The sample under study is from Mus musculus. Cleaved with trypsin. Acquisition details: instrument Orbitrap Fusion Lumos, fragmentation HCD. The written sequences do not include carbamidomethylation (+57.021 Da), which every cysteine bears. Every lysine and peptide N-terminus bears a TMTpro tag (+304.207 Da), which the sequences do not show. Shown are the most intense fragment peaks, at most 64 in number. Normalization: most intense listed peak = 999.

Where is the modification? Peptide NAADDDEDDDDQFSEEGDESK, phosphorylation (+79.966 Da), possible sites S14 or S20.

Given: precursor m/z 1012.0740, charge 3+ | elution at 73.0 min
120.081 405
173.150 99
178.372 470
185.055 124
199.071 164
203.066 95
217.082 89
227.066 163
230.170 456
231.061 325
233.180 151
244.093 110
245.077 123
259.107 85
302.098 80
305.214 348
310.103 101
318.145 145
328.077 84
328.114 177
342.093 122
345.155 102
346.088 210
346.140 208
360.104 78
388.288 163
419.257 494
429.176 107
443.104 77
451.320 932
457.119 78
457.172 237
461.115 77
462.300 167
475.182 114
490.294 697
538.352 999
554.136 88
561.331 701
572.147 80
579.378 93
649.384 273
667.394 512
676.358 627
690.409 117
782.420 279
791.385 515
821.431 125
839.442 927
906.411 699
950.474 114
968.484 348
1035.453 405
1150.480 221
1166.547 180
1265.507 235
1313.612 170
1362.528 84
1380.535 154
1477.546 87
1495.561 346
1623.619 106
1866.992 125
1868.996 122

Modification at S14 explains y2 at 538.352, y3 at 667.394 and y5 at 839.442; modification at S20 does not. The modified site is S14, giving NAADDDEDDDDQFS[Phospho]EEGDESK.

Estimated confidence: secure
Marked peaks: 120.08 -> imm F, 199.07 -> int. ES-H2O, 203.07 -> int. DD-CO, 217.08 -> int. ES, 227.07 -> int. DE-H2O, 231.06 -> int. DD, 244.09 -> int. DQ, 245.08 -> int. DE, 302.10 -> int. ADD, 305.21 -> tag ion, 342.09 -> int. DDE-H2O, 346.09 -> int. DDD, 360.10 -> int. DDE, 419.26 -> b1, 451.32 -> y1, 461.12 -> int. DDDD, 462.30 -> a2, 490.29 -> b2, 538.35 -> y2, 561.33 -> b3, 649.38 -> y3-H2O, 667.39 -> y3, 676.36 -> b4, 782.42 -> y4, 791.39 -> b5, 821.43 -> y5-H2O, 839.44 -> y5, 906.41 -> b6, 950.47 -> y6-H2O, 968.48 -> y6, 1035.45 -> b7, 1150.48 -> b8, 1166.55 -> y8-H3PO4, 1265.51 -> b9, 1313.61 -> y9-H3PO4, 1362.53 -> b10-H2O, 1380.54 -> b10, 1477.55 -> b11-H2O, 1495.56 -> b11, 1623.62 -> b12